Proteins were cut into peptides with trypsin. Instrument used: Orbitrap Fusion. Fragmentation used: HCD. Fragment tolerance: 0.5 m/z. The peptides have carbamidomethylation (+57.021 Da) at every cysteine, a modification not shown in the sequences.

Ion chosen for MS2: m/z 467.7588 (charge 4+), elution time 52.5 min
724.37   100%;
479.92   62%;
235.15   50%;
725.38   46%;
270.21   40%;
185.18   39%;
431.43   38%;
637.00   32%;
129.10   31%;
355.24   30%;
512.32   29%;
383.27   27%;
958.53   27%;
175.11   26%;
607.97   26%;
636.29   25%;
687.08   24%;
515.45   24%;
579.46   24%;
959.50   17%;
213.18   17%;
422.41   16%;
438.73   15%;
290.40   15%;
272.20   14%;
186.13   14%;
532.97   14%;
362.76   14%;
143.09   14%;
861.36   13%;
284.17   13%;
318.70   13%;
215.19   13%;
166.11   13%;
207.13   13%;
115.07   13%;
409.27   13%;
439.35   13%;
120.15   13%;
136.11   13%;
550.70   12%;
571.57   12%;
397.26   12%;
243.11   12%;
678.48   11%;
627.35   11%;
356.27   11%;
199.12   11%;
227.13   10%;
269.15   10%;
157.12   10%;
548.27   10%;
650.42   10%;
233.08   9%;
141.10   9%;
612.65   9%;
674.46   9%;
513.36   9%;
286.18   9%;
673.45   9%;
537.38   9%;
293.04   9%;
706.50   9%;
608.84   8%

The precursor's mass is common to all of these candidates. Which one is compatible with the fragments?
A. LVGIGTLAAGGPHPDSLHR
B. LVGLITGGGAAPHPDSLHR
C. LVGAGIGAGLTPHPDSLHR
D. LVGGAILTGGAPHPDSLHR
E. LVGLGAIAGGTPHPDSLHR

Chosen: B (LVGLITGGGAAPHPDSLHR).

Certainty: 0.99
Peaks accounted for: y6 = 724.37, y8++ = 479.92, y6 isotope = 725.38, b3 = 270.21, a2 = 185.18, y7++ = 431.43, a4 = 355.24, y4 = 512.32, b4 = 383.27, y8 = 958.53, y1 = 175.11, y12++ = 607.97, y13++ = 636.29, y14++ = 687.08, y9++ = 515.45, y11++ or b6-H2O = 579.46, y8 isotope = 959.50, b2 = 213.18, y6++ = 362.76, y7 = 861.36, y10++ = 550.70, y5 = 627.35, y4 isotope = 513.36